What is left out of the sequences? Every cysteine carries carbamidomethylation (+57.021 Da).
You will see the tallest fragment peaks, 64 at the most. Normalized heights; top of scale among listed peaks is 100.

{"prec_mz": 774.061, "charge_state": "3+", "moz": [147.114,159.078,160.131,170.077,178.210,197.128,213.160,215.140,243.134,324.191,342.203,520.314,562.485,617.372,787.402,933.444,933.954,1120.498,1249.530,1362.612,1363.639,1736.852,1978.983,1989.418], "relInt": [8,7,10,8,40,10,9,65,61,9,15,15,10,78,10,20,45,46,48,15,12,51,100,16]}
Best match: ELVIEYGSRPSDDELPPLYK
Confidence in the match: 0.90
Alternative assignments: -
Chemical formula: C105H162N24O35 | Explained intensity: 62% | Cleavages seen: 8 of 19 | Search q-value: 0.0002
Fragment assignments:
147.114	y1
520.314	y4
617.372	y5
787.402	y14++
1736.852	y15
933.444	y16++
1978.983	y17
243.134	b2
342.203	b3
324.191	b3-H2O
215.140	a2
213.160	internal LV

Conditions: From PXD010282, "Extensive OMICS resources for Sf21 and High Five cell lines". Species in the dataset: Spodoptera frugiperda and Trichoplusia ni. Recorded for this sample: strain: High Five; material: cells; extract: tryptic peptides, high pH reversed-phase prefractionated; method: MaxQuant Andromeda peak list, HCD FTMS. The peptides result from digestion with trypsin. The peak lists were processed by MaxQuant, which moves fragments of known charge to their 1+ m/z.